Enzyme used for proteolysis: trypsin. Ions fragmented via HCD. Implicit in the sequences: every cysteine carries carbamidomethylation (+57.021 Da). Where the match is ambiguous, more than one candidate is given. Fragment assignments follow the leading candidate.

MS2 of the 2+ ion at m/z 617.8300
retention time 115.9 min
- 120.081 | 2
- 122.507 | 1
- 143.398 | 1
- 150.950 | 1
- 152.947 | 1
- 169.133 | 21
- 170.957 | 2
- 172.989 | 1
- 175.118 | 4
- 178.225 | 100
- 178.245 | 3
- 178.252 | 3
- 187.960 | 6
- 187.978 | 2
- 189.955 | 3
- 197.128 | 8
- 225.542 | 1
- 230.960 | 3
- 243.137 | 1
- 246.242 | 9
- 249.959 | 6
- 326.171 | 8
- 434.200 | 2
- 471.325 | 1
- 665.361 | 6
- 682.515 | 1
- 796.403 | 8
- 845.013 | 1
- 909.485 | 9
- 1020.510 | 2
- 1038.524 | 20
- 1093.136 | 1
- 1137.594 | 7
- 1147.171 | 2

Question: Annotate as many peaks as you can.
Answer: 120.081: imm F, 169.133: a2, 175.118: y1, 197.128: b2, 326.171: b3, 434.200: y3-17, 665.361: y5, 796.403: y6, 909.485: y7, 1020.510: y8-18, 1038.524: y8, 1137.594: y9

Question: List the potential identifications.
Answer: PVELMTLFER (99%)

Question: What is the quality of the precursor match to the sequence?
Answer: Compared with the calculated m/z (617.8286), the error amounts to +2.2 ppm.

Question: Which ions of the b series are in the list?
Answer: b2 and b3.

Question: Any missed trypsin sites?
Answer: No missed cleavages.